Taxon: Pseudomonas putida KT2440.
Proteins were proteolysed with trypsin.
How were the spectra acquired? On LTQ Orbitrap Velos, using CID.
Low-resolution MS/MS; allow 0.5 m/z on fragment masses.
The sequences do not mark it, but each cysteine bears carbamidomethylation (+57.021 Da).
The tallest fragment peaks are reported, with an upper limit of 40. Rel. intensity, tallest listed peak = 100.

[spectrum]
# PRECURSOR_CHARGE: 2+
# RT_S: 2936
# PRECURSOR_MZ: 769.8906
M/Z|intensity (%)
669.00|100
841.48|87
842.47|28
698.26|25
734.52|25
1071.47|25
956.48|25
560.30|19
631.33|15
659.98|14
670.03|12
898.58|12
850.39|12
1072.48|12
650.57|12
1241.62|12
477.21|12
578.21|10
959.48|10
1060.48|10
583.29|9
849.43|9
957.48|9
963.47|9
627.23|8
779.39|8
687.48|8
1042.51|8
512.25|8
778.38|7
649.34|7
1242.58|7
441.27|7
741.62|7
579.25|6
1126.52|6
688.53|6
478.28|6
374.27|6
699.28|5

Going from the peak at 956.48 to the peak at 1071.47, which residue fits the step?
The gap equals 114.99 and corresponds to aspartate (D), which has a residue mass of 115.03.

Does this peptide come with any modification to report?
No.

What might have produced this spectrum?
APEGLDDPLASVAQR, 0.99

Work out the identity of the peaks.
374.27 y3; 560.30 y5; 631.33 y6; 841.48 y8; 956.48 y9; 1071.47 y10; 1241.62 y12; 734.52 y14^2+; 583.29 b6; 698.26 b7; 778.38 b8-NH3; 699.28 b7 M+1; 842.47 y8 M+1; 957.48 y9 M+1; 1072.48 y10 M+1; 1242.58 y12 M+1

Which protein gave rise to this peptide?
3-oxoacyl-(Acyl-carrier-protein) reductase (PP_0581, Q88QB3), residues 136 to 150.

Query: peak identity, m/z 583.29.
The peak at m/z 583.29 is assigned to b6, which represents the first 6 residues (APEGLD), charge 1+.